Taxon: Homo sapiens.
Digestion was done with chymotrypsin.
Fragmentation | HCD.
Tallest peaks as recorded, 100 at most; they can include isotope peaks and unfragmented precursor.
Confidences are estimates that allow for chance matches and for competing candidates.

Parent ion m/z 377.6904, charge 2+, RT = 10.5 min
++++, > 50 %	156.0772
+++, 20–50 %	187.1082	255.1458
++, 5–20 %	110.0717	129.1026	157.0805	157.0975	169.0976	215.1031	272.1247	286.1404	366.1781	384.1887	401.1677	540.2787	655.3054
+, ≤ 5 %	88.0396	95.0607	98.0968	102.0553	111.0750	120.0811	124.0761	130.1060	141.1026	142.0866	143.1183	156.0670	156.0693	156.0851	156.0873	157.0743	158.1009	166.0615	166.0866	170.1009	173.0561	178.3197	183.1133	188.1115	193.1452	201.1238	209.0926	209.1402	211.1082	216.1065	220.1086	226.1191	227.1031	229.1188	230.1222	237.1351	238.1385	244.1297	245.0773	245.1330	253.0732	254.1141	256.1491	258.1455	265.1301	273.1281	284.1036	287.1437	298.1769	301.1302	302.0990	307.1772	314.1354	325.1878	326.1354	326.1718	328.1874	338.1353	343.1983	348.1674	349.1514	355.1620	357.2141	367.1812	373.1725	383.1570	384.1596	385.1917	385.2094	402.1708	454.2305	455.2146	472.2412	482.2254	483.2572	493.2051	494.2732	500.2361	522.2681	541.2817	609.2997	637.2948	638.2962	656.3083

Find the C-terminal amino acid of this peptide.
Histidine, H.

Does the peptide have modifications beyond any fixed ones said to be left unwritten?
No reportable modification.

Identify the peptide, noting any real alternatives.
* VDGVEVH (prob. 0.99)

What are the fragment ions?
Imm-D = 88.0396, Imm-E = 102.0553, Imm-H = 110.0717, Imm-H M+1 = 111.0750, int. GV-CO = 129.1026, int. GV-CO M+1 = 130.1060, y1 = 156.0772, int. GV = 157.0975, int. GV M+1 = 158.1009, int. DG = 173.0561, a2 = 187.1082, a2 M+1 = 188.1115, int. VE-CO = 201.1238, int. VE-H2O = 211.1082, b2 = 215.1031, b2 M+1 = 216.1065, int. VE = 229.1188, int. VE M+1 = 230.1222, y2-H2O = 237.1351, y2-H2O M+1 = 238.1385, a3 = 244.1297, a3 M+1 = 245.1330, b3-H2O = 254.1141, y2 = 255.1458, y2 M+1 = 256.1491, b3 = 272.1247, b3 M+1 = 273.1281, int. GVE = 286.1404, int. GVE M+1 = 287.1437, int. VEV = 328.1874, y3-H2O = 366.1781, y3-H2O M+1 = 367.1812, y3 = 384.1887, y3 M+1 = 385.1917, int. GVEV = 385.2094, int. DGVE = 401.1677, int. DGVE M+1 = 402.1708, a5 = 472.2412, b5-H2O = 482.2254, y4 = 483.2572, b5 = 500.2361, y5-H2O = 522.2681, y5 = 540.2787, y5 M+1 = 541.2817, y6-H2O = 637.2948, y6-H2O M+1 = 638.2962, y6 = 655.3054, y6 M+1 = 656.3083

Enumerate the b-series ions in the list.
b2, b3 and b5.